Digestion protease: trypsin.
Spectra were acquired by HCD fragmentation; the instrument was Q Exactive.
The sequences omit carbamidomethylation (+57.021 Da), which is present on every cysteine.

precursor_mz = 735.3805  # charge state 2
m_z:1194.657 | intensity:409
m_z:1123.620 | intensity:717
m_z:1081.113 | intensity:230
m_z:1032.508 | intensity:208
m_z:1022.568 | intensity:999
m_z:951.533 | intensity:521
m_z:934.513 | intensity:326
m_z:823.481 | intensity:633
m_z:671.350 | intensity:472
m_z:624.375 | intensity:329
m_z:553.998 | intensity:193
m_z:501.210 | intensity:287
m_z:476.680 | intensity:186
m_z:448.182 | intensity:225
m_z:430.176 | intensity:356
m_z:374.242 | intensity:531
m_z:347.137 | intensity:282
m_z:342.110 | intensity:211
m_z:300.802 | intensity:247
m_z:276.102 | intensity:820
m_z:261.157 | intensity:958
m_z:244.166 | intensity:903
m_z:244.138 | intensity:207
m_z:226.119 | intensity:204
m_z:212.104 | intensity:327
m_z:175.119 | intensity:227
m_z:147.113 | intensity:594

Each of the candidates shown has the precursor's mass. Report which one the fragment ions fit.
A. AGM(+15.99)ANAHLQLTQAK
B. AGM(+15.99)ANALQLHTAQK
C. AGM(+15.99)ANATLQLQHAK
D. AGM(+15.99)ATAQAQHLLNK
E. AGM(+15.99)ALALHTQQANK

AGM(+15.99)ATAQAQHLLNK, labeled D. Matched b and y ions stand at 6 for A, 6 for B, 6 for C, 13 for D and 7 for E.

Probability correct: 99%
Identified fragments:
  147.113 y1+
  261.157 y2+
  374.242 y3+
  624.375 y5+
  823.481 y7+
  951.533 y8+
  1022.568 y9+
  1123.620 y10+
  1194.657 y11+
  671.350 y12++
  276.102 b3+
  347.137 b4+
  448.182 b5+
  934.513 y8-NH3+
  212.104 b3-CH4SO+
  430.176 b5-H2O+
  501.210 b6-H2O+